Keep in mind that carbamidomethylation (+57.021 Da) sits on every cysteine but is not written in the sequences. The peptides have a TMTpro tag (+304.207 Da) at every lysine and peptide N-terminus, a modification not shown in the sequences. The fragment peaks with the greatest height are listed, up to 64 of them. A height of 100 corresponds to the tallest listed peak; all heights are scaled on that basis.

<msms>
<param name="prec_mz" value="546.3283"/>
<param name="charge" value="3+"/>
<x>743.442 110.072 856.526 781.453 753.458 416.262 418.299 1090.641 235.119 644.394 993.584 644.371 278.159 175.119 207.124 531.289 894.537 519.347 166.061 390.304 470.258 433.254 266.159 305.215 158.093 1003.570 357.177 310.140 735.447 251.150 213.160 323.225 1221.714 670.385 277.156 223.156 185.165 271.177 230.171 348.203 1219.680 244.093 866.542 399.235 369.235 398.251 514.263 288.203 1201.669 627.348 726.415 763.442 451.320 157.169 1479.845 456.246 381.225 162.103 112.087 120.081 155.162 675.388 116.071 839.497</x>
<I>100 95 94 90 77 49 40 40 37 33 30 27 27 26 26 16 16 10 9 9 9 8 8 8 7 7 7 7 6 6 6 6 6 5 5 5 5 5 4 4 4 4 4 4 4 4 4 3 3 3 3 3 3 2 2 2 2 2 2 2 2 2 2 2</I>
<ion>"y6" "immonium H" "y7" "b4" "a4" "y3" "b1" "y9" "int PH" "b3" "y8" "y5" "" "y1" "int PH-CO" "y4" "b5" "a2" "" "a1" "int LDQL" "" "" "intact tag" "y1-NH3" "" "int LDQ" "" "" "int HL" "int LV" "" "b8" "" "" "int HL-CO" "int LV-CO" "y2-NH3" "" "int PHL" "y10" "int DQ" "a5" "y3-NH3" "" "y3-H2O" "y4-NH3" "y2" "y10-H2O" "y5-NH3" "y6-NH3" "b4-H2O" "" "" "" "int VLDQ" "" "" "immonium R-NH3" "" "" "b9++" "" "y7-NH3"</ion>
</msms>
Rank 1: LEPHLVLDQLR (confidence 99%)
Elemental formula: C68[13C]7H126N18[15N]2O20
Calculated mass: 1635.9633 Da
Mass error: -0.1 ppm
Backbone bonds with an ion: 10 of 10
Source protein: Myosin-10-like isoform X1 (LOC103062396, A0A9F5IRA6)
Residues the ladder does not order: none

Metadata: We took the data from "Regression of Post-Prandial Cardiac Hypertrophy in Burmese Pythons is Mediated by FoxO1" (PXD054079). The sample derives from Python bivittatus. The proteins underwent trypsin digestion. Analysis was carried out on Q Exactive HF-X. Charge deconvolution was applied to those fragments whose charge was readable.